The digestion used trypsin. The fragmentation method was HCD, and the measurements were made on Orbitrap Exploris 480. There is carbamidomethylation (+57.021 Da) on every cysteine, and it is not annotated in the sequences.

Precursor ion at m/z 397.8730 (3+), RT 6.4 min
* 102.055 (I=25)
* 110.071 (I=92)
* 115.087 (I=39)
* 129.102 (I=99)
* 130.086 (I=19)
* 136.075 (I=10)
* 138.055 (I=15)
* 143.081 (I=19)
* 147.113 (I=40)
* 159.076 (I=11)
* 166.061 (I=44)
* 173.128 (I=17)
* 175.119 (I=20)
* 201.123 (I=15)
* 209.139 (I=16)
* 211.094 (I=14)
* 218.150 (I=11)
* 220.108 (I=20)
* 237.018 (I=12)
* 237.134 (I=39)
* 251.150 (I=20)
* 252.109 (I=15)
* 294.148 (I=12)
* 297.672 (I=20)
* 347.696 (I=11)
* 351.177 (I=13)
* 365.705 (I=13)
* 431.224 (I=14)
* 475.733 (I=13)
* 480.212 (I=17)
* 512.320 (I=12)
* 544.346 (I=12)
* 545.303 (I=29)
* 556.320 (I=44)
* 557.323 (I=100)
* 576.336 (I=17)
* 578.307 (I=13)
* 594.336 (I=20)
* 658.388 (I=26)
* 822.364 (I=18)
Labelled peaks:
imm(E) 102.055
a2+ 115.087
y1-H2O+ 129.102
y1-NH3+ 130.086
b2+ 143.081
y1+ 147.113
y2+ 294.148
b8-H2O++ 347.696
y9++ 475.733
y4+ 480.212
b6+ 512.320
y8+ 822.364
Assignment: AAVKAAAEGEM[Oxidation]K
Confidence: 99%
Modifications: oxidation on M11 | Elemental formula: C49H86N14O18S | Backbone bonds with an ion: 7 of 11 | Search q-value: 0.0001
Apparently also in the isolation window: HNVLNAK (2+), giving y2+ 218.150, b2+ 252.109, b3+ 351.177, y5+ 544.346, b5+ 578.307, y6+ 658.388